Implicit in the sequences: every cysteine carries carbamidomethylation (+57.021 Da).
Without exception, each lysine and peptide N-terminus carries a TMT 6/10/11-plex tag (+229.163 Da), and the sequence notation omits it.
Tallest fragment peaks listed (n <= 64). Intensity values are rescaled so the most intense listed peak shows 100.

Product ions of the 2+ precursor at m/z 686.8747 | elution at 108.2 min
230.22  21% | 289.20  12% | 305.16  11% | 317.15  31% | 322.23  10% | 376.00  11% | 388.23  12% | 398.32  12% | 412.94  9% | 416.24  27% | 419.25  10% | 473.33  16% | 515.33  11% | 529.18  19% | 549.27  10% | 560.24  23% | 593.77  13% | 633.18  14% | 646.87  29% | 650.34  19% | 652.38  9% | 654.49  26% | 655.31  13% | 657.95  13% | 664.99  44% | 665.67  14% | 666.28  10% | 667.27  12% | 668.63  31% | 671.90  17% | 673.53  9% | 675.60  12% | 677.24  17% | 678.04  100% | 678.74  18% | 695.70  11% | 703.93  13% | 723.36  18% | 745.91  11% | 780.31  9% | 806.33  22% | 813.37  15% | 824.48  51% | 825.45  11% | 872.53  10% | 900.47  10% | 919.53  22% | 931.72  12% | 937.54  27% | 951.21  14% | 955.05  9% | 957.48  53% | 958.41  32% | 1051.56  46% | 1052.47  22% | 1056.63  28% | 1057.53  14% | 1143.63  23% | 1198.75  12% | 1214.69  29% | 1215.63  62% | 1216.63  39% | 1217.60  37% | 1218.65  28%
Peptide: SVGSYTINFR
Confidence: 0.99
Chemical formula: C59[13C]4H98N15[15N]O18; Intensity explained: 50%; From protein: Zinc finger CCCH-type antiviral protein 1 (ZC3HAV1, Q7Z2W4); Location: 568-577; Taxon: Homo sapiens; Observed mass: 1371.735 Da; Residues whose order the peaks leave open: none
Matched peaks:
230.22  21% = none | 289.20  12% = a1 | 305.16  11% = y2-NH3 | 317.15  31% = b1 | 322.23  10% = y2 | 376.00  11% = none | 388.23  12% = a2 | 398.32  12% = b2-H2O or y6-H2O^2 | 412.94  9% = none | 416.24  27% = b2 | 419.25  10% = y3-NH3 | 473.33  16% = b3 | 515.33  11% = none | 529.18  19% = none | 549.27  10% = y4 | 560.24  23% = b4 | 593.77  13% = none | 633.18  14% = none | 646.87  29% = none | 650.34  19% = y5 | 652.38  9% = none | 654.49  26% = none | 655.31  13% = none | 657.95  13% = none | 664.99  44% = none | 665.67  14% = none | 666.28  10% = none | 667.27  12% = none | 668.63  31% = none | 671.90  17% = none | 673.53  9% = none | 675.60  12% = none | 677.24  17% = none | 678.04  100% = precursor-H2O^2 | 678.74  18% = none | 695.70  11% = none | 703.93  13% = none | 723.36  18% = b5 | 745.91  11% = none | 780.31  9% = none | 806.33  22% = b6-H2O | 813.37  15% = y6 | 824.48  51% = b6 | 825.45  11% = b6+i | 872.53  10% = none | 900.47  10% = y7 | 919.53  22% = b7-H2O | 931.72  12% = none | 937.54  27% = b7 | 951.21  14% = none | 955.05  9% = none | 957.48  53% = y8 | 958.41  32% = y8+i | 1051.56  46% = b8 | 1052.47  22% = b8+i | 1056.63  28% = y9 | 1057.53  14% = y9+i | 1143.63  23% = none | 1198.75  12% = b9 | 1214.69  29% = none | 1215.63  62% = none | 1216.63  39% = none | 1217.60  37% = none | 1218.65  28% = none

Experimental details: The origin of the sample is Homo sapiens. Reduction with DTT, chloroacetamide alkylation, trypsin digestion, C18 desalting, TMT10plex labeling, pooled, high-pH reversed-phase fractionation into 8 fractions; nano-LC C18 50 cm, Orbitrap Fusion, multinotch SPS-MS3 quantitation. Digest: trypsin. The mass spectrometer used was Orbitrap Fusion, with CID as the fragmentation method. Low-resolution MS/MS; allow 0.5 m/z on fragment masses.